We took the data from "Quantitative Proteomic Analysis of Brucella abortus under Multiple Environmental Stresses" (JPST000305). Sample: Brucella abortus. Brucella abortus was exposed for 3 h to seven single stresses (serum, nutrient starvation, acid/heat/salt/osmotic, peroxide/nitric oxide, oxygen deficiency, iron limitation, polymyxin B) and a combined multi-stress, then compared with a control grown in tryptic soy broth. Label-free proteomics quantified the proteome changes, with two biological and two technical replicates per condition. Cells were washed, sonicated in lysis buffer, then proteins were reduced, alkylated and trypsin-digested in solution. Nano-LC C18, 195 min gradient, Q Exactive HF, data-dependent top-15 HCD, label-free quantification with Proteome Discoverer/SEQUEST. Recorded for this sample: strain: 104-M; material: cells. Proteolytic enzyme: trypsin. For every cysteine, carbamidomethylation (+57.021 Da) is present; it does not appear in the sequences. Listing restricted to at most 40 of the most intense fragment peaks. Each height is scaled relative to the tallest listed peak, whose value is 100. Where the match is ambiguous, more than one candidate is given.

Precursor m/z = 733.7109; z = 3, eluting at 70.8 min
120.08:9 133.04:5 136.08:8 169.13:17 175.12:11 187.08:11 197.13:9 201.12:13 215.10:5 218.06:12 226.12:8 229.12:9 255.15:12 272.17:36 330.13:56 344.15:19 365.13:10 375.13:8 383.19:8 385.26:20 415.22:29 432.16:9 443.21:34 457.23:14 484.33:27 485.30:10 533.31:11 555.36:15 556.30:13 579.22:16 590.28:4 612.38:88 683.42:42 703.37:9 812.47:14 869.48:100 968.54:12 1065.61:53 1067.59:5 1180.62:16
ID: VDDIIFGCVDPVGEAGAVIPR (0.99)
Mods: only the fixed ones
Monoisotopic mass: 2198.1042 Da
Matched intensity: 92%
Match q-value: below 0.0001
Neutral mass: 2198.111 Da
Ions assigned:
m/z 869.48: y9
m/z 612.38: y6
m/z 330.13: b3
m/z 1065.61: y11
m/z 683.42: y7
m/z 272.17: y2
m/z 443.21: b4
m/z 415.22: a4
m/z 484.33: y4
m/z 385.26: y3
m/z 344.15: int DDI
m/z 169.13: int PV-CO
m/z 1180.62: y12
m/z 555.36: y5
m/z 812.47: y8
m/z 457.23: int DDII
m/z 201.12: int DI-CO
m/z 556.30: b5
m/z 255.15: y2-NH3
m/z 218.06: int GC
m/z 968.54: y10
m/z 175.12: y1
m/z 533.31: y11++
m/z 365.13: int FGC
m/z 432.16: int GCVD
m/z 120.08: immonium F
m/z 703.37: b6
m/z 229.12: int DI
m/z 197.13: int PV
m/z 383.19: int PVGE
m/z 375.13: int CVD
m/z 215.10: b2
m/z 133.04: immonium C(cam)